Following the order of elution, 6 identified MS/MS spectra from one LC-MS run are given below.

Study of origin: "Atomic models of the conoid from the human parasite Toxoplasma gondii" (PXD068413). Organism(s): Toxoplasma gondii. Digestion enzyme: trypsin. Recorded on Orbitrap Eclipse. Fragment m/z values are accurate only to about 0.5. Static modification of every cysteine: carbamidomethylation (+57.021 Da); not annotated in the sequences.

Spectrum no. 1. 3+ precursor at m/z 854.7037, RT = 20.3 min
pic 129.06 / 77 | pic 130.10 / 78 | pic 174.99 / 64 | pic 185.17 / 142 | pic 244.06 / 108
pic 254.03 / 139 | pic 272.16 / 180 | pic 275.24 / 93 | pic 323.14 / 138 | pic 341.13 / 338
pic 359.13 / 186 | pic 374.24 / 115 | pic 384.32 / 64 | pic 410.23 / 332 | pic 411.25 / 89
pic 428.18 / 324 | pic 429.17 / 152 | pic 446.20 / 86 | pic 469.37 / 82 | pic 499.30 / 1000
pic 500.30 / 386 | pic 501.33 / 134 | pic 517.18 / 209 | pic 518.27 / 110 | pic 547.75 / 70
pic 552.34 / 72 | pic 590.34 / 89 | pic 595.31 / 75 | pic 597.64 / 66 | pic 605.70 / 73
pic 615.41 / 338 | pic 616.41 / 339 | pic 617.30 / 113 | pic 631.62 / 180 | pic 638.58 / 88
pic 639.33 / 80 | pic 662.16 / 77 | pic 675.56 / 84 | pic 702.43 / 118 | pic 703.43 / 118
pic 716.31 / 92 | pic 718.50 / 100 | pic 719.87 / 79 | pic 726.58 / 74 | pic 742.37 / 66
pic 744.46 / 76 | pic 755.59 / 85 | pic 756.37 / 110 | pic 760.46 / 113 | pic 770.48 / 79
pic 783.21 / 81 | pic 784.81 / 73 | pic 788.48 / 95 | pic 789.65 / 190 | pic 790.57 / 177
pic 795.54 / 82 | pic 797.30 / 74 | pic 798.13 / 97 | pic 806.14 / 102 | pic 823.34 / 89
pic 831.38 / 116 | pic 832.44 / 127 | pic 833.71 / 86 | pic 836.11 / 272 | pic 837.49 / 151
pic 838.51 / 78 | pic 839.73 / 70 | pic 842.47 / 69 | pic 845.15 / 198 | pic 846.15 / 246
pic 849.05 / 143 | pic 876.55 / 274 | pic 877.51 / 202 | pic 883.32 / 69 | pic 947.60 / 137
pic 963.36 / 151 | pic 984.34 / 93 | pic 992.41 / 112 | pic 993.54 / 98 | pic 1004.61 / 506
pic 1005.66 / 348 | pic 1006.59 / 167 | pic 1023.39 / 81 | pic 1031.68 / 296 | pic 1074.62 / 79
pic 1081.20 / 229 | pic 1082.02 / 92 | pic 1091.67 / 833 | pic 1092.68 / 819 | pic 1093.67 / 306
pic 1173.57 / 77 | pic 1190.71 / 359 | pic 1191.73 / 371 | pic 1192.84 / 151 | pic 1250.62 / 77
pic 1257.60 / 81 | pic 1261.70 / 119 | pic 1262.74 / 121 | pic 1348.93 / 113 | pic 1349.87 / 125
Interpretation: GSGSLVHRPGVEEGSETDESGCCR
Reliability: probable, 90%
Alternatives: none
Theoretical neutral mass: 2561.0871 Da
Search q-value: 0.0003
Precursor neutral mass: 2561.089 Da
Order not shown by the fragments: G1-L5, R8-P9, G10-E13, G14-E16, D18-E19, G21-C23
Peak assignments:
y1 174.99
y4 552.34
y5 639.33
y7 883.32
y8 984.34
y11 1257.60
y17++ 963.36
y18++ 1031.68
y19++ 1081.20
b9++ 446.20
b5-H2O 384.32
a5 374.24
precursor-H2O+++ 849.05

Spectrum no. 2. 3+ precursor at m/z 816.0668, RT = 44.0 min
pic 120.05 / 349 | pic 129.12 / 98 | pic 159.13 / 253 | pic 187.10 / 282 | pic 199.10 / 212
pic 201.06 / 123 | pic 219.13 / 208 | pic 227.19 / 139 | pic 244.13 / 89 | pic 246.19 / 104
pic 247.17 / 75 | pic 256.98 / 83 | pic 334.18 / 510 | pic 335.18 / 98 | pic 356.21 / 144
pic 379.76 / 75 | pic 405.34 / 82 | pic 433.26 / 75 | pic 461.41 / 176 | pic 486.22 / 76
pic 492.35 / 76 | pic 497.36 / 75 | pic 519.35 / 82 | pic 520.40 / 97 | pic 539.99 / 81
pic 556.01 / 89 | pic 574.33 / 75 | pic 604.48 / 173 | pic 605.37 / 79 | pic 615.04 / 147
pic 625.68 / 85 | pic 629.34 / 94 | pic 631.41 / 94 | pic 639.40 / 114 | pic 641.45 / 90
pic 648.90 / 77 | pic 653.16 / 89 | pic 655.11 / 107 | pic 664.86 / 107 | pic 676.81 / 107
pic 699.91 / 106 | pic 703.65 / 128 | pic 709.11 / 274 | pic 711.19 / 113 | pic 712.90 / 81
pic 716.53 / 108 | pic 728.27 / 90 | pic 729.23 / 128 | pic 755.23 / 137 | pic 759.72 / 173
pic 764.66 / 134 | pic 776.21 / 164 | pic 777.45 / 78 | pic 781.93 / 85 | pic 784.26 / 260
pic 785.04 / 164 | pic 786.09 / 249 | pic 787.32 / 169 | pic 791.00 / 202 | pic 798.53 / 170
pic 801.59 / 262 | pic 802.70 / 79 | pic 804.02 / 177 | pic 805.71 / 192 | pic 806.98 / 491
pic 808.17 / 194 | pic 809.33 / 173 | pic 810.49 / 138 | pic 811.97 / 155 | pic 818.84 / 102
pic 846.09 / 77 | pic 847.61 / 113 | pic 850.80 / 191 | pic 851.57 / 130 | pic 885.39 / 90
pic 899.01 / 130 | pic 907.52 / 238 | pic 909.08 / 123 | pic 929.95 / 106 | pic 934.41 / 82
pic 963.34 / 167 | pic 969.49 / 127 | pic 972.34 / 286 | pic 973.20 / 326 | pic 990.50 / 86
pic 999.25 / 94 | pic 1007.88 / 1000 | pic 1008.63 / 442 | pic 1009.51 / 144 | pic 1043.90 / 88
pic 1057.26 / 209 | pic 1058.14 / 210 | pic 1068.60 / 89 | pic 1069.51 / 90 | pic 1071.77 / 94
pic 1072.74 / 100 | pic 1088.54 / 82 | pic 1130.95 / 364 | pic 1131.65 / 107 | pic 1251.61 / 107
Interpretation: SVFVAENEDEVRPQAQADSQVK
Reliability: secure, 99%
Alternatives: none
Theoretical neutral mass: 2445.1772 Da
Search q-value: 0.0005
Precursor neutral mass: 2445.179 Da
Order not shown by the fragments: S1-V2, A5-E6, N7-E8, D9-D18, S19-Q20, V21-K22
Peak assignments:
y2 246.19
y4 461.41
y14++ 786.09
y16++ 907.52
y18++ 1007.88
y19++ 1057.26
y20++ 1130.95
b2 187.10
b3 334.18
b4 433.26
y1-H2O 129.12
y3-H2O 356.21
y6-H2O 629.34
a2 159.13
imm. F 120.05

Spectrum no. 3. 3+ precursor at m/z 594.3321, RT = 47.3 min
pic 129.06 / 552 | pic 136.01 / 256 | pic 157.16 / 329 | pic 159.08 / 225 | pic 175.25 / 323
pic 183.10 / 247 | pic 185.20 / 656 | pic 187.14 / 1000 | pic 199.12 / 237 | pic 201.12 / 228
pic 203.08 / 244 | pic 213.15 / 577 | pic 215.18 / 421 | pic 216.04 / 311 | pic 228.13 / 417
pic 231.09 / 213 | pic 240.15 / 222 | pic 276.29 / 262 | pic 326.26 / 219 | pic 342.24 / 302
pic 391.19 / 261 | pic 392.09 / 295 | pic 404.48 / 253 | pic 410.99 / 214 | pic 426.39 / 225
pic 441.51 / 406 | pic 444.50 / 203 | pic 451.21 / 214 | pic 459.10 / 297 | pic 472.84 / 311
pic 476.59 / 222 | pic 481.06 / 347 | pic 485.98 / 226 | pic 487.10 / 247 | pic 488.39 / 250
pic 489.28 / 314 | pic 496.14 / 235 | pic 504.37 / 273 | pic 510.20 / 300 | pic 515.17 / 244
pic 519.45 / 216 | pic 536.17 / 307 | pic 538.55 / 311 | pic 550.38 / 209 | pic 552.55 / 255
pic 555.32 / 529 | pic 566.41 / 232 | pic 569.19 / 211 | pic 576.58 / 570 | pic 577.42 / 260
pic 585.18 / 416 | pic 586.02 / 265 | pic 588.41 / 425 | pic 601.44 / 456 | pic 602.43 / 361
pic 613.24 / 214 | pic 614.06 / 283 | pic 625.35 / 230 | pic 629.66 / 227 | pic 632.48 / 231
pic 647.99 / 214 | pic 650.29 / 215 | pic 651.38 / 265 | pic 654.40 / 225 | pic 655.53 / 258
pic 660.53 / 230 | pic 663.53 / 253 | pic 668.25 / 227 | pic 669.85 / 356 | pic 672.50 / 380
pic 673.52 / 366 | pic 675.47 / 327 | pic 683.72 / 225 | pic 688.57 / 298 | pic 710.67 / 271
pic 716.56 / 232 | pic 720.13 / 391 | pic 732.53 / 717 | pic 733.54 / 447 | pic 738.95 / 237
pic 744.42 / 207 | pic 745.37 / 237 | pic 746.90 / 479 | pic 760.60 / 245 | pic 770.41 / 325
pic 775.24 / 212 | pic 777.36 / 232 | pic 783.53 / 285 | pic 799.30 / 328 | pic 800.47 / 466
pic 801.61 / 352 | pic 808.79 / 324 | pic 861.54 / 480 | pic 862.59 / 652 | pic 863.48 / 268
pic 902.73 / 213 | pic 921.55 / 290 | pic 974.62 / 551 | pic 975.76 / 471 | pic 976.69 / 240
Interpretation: TIQKPSINVQAPIDEK
Reliability: secure, 99%
Alternatives: none
Theoretical neutral mass: 1779.9731 Da
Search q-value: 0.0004
Precursor neutral mass: 1779.974 Da
Order not shown by the fragments: T1-I2, K4-S6, I7-V9, E15-K16
Peak assignments:
y2 276.29
y3 391.19
y4 504.37
y5 601.44
y6 672.50
y7 800.47
y13++ 720.13
b2 215.18
b6 655.53
b10++ 555.32
y6-H2O 654.40
b3-NH3 326.26
b5-H2O 550.38
a2 187.14
precursor-H2O+++ 588.41

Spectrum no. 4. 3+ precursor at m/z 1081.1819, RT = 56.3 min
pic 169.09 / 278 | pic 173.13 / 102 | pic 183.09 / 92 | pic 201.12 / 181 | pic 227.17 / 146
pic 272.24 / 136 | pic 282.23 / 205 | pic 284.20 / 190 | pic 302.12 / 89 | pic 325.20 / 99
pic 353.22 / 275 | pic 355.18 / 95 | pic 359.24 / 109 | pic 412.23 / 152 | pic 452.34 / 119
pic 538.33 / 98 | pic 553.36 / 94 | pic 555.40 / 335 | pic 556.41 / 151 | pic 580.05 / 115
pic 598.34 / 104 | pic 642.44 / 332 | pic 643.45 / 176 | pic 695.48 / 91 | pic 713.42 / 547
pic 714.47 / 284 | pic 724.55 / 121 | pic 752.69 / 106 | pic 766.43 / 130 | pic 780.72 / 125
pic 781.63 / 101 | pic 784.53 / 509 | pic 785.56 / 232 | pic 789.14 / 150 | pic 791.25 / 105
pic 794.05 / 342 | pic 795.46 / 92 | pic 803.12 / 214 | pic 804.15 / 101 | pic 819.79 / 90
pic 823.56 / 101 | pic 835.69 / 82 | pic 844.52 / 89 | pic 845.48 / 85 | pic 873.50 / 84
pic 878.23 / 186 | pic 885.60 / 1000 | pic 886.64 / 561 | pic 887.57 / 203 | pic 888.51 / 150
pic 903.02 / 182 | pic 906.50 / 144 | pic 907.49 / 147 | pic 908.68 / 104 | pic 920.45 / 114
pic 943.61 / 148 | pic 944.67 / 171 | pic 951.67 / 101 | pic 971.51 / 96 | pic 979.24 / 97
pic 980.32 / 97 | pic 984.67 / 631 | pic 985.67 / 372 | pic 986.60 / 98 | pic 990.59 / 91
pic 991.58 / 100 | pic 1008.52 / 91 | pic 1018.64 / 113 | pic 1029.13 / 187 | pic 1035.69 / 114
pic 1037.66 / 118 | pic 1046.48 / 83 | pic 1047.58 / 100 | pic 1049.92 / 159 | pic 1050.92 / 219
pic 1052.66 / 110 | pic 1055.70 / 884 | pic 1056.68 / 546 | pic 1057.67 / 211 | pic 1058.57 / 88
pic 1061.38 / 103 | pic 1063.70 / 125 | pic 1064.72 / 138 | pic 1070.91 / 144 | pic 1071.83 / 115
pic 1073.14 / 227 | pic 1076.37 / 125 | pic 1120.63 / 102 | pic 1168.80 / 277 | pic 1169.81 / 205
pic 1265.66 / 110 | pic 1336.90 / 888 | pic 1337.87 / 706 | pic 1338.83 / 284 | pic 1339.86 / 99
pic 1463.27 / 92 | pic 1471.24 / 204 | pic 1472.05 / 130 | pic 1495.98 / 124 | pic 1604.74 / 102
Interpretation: EATPEGQGENAHAEGGPDGTPAIAVTAASPVSPR
Reliability: probable, 90%
Alternatives: none
Theoretical neutral mass: 3240.5283 Da
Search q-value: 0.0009
Precursor neutral mass: 3240.524 Da
Order not shown by the fragments: E1-A2, T3-G19, P21-A22, P30-V31, P33-R34
Peak assignments:
y2 272.24
y3 359.24
y5 555.40
y6 642.44
y8 784.53
y9 885.60
y10 984.67
y11 1055.70
y12 1168.80
y14 1336.90
b2 201.12
b19++ 903.02
b3-H2O 284.20
b20-H2O++ 944.67
b24-H2O++ 1120.63
a2 173.13
y7-H2O or b7-H2O 695.48
b7 or y7 713.42
b22++ or y11-H2O 1037.66
y5 13C 556.41
y6 13C 643.45
y8 13C 785.56
y9 13C 886.64
y10 13C 985.67
y11 13C 1056.68
y12 13C 1169.81
y14 13C 1337.87

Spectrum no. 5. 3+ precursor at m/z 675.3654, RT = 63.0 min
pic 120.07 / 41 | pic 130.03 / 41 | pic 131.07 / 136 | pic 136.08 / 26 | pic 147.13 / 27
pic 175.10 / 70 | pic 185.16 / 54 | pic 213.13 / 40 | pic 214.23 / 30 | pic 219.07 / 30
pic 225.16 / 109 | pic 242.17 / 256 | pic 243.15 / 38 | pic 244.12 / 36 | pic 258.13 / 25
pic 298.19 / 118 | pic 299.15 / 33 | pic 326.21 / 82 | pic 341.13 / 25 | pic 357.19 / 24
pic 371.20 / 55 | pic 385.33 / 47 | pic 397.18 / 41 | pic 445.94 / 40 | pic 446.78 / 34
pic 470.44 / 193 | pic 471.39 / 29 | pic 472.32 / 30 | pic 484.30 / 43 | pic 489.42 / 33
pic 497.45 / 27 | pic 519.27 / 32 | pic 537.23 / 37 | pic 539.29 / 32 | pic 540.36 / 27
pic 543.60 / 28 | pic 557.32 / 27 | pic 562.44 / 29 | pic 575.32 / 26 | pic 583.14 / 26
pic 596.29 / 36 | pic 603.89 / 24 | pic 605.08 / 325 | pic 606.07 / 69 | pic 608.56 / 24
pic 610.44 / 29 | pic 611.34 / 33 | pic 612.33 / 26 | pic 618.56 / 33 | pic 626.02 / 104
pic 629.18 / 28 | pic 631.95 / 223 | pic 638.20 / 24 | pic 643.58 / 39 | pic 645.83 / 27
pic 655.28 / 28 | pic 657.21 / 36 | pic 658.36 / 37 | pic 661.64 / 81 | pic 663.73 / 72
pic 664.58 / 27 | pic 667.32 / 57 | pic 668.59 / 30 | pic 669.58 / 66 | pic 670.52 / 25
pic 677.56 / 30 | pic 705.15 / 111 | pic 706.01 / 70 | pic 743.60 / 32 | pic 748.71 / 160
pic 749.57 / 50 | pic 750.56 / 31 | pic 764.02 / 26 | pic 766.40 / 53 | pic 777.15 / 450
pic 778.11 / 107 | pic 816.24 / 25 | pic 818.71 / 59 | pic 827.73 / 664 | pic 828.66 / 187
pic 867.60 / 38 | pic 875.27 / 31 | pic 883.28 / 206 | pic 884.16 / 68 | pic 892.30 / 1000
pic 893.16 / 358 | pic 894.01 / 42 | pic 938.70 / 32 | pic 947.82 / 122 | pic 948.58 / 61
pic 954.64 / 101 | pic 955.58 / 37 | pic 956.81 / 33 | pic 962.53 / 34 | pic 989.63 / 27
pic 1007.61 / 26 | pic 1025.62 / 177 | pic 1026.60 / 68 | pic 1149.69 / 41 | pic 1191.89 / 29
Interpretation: LQETGSSLPGDVGRLEPIR
Reliability: secure, 99%
Alternatives: none
Theoretical neutral mass: 2023.0698 Da
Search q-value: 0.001
Precursor neutral mass: 2023.074 Da
Order not shown by the fragments: L1-Q2, P9-E16, P17-I18
Peak assignments:
y1 175.10
y3 385.33
y11++ 605.08
y12++ 661.64
y13++ 705.15
y14++ 748.71
y15++ 777.15
y16++ 827.73
y17++ 892.30
b2 242.17
b3 371.20
b4 472.32
b2-NH3 225.16
y8++ or y13+++ 470.44
y17-H2O++ or y17-NH3++ 883.28

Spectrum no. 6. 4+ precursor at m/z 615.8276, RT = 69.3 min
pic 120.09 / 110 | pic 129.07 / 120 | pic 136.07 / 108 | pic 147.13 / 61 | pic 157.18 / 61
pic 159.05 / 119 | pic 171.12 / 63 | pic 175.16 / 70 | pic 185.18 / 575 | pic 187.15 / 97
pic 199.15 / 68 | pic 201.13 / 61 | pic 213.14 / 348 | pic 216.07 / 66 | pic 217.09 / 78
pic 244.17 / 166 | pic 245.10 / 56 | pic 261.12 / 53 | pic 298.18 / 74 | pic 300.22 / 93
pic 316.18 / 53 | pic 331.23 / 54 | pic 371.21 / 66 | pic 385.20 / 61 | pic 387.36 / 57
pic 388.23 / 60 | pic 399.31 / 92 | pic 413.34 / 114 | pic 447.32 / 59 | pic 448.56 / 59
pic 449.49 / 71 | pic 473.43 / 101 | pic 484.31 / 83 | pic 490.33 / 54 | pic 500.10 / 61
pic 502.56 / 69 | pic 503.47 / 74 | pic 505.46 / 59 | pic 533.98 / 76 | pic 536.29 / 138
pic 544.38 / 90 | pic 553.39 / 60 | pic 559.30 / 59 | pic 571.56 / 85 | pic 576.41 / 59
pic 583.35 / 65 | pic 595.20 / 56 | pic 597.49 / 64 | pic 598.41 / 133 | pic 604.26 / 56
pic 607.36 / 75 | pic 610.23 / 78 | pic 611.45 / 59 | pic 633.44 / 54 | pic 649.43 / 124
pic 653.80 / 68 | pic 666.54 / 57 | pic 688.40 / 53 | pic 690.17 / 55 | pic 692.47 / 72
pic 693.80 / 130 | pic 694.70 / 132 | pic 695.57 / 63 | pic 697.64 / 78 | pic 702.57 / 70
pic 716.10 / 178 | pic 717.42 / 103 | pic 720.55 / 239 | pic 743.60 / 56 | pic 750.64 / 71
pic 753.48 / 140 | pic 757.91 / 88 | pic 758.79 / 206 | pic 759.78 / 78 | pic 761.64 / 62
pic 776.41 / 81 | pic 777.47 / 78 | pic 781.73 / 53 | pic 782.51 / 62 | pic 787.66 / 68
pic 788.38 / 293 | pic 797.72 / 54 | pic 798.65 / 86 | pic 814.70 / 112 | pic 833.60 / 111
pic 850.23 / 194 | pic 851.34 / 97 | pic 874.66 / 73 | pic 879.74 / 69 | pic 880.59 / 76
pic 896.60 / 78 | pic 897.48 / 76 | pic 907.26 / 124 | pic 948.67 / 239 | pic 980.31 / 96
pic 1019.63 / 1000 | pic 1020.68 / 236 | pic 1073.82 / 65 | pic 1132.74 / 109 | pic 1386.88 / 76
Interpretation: VSEADFLALKPEEQEKLVEASK
Reliability: secure, 99%
Alternatives: none
Theoretical neutral mass: 2459.2795 Da
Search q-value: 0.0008
Precursor neutral mass: 2459.281 Da
Order not shown by the fragments: V1-S2, P11-S21
Peak assignments:
y1 147.13
y12 1386.88
y12++ 693.80
y13++ 757.91
y14++ 814.70
y15++ 850.23
y17++ 980.31
y20+++ 758.79
b2 187.15
b3 316.18
b4 387.36
b6 649.43
b8 833.60
y1-H2O 129.07
y2-NH3 217.09
b3-H2O 298.18
b4-H2O++ 185.18
b5-H2O 484.31
a2 159.05
imm. F 120.09